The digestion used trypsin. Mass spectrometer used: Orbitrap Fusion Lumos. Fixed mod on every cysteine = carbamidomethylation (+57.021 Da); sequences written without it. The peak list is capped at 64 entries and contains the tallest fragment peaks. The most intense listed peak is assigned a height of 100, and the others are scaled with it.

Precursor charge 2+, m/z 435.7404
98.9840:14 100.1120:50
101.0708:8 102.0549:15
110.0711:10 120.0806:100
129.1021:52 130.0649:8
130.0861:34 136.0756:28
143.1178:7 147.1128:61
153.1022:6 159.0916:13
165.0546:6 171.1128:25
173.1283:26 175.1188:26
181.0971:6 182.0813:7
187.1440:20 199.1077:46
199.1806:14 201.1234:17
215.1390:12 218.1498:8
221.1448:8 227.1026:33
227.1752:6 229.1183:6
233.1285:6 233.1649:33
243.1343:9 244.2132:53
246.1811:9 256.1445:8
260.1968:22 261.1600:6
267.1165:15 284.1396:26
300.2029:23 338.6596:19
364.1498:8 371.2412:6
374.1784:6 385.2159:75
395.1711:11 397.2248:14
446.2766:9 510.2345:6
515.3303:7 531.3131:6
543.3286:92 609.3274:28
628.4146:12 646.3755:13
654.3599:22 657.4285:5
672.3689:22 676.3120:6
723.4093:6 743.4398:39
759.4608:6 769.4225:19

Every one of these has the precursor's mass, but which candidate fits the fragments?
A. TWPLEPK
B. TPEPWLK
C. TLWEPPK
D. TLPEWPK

B

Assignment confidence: confident
Identified fragments: 147.1128: y1, 260.1968: y2, 446.2766: y3, 543.3286: y4, 672.3689: y5, 769.4225: y6, 385.2159: y6++, 199.1077: b2, 129.1021: y1-H2O, 130.0861: y1-NH3, 654.3599: y5-H2O, 181.0971: b2-H2O, 171.1128: a2, 397.2248: int PWL, 510.2345: int PEPW, 102.0549: immonium E, 159.0916: immonium W